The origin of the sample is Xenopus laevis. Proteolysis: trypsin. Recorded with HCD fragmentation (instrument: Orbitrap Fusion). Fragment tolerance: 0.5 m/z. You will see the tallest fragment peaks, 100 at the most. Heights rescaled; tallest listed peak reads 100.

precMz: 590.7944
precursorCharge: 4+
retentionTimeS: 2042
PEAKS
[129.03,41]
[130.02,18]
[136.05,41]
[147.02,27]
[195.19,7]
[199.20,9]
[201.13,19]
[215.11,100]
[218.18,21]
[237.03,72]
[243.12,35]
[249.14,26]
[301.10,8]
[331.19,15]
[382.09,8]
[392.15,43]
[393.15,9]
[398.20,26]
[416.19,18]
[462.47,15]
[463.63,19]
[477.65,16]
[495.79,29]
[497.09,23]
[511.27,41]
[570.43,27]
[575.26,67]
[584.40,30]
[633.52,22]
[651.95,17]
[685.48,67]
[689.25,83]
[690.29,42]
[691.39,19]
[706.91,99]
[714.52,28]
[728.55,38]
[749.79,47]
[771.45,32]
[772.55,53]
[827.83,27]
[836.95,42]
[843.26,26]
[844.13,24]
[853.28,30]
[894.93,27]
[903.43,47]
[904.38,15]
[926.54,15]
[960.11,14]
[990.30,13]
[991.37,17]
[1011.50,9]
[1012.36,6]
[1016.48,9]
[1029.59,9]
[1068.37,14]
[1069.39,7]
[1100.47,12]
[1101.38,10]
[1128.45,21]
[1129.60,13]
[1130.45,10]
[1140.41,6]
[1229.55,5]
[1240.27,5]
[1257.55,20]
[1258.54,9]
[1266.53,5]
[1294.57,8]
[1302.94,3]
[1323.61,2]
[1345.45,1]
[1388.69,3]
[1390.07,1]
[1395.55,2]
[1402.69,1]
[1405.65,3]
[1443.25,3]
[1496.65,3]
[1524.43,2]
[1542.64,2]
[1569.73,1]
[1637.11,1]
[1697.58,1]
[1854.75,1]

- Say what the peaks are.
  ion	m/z
y1	147.02
y2	218.18
y3	331.19
y5	575.26
y6	690.29
y7	853.28
y8	990.30
y8++	495.79
y19+++	706.91
y20+++	749.79
b2	243.12
y1-H2O	129.03
y11-H2O	1257.55
a2	215.11
y2-NH3 or b4++	201.13
Imm-Y	136.05
y6 13C	691.39
y11-H2O 13C	1258.54

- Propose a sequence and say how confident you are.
  IETGVRQGDEVSVHYDPM[+15.9949]IAK
Confidence: 99%

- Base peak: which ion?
  That peak, m/z 215.11, is a2: the first 2 residues (IE), charge 1+, minus CO.

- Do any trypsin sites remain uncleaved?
  No cut occurred after R6, so the count is 1.

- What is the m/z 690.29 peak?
  m/z 690.29 is assigned as y6, that is, the last 6 residues (DPMIAK), charge 1+.

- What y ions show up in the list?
  y1, y2, y3, y5, y6, y7, y8, y19 and y20.